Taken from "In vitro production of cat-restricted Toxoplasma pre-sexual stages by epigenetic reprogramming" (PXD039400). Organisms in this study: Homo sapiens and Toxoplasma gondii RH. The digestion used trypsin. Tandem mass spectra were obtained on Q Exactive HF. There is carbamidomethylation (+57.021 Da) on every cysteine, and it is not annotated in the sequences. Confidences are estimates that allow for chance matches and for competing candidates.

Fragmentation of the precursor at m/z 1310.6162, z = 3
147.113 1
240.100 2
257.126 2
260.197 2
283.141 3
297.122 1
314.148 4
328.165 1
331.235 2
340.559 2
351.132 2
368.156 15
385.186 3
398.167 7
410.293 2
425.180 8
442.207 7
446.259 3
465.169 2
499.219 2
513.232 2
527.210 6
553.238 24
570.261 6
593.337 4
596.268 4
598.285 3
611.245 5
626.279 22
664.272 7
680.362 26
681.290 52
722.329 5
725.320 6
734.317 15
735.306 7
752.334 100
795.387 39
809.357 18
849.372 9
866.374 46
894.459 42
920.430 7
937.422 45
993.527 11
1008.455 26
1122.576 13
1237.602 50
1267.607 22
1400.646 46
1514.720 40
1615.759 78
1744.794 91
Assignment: [-17.0265]-QQQGQQAGGAAVAAPTPANDEVIETNYDEVVDSFDALK (0.99)
Modifications: cyclisation to pyroglutamate on the N-terminus
Precursor error: +0.7 ppm
Intensity explained: 93%
Protein match: RNA helicase (BN1205_001330, A0A0F7VFL4)
Measured neutral mass: 3928.827 Da
Explained peaks: 147.113 -> y1, 240.100 -> b2, 257.126 -> int QQ, 260.197 -> y2, 283.141 -> int PAN, 314.148 -> int QQG, 328.165 -> int QQA, 331.235 -> y3, 351.132 -> b3-NH3, 368.156 -> b3, 385.186 -> int GQQA, 398.167 -> int PAND, 425.180 -> b4, 442.207 -> int QQGQ, 446.259 -> y4, 527.210 -> int PANDE, 553.238 -> b5, 593.337 -> y5, 596.268 -> int PTPAND, 626.279 -> int PANDEV, 664.272 -> b6-NH3, 680.362 -> y6, 681.290 -> b6, 734.317 -> b7-H2O, 735.306 -> b7-NH3, 752.334 -> b7, 795.387 -> y7, 809.357 -> b8, 866.374 -> b9, 894.459 -> y8, 920.430 -> y16-H2O^2, 937.422 -> b10, 993.527 -> y9, 1008.455 -> b11, 1122.576 -> y10, 1237.602 -> y11, 1400.646 -> y12, 1514.720 -> y13, 1615.759 -> b18, 1744.794 -> y15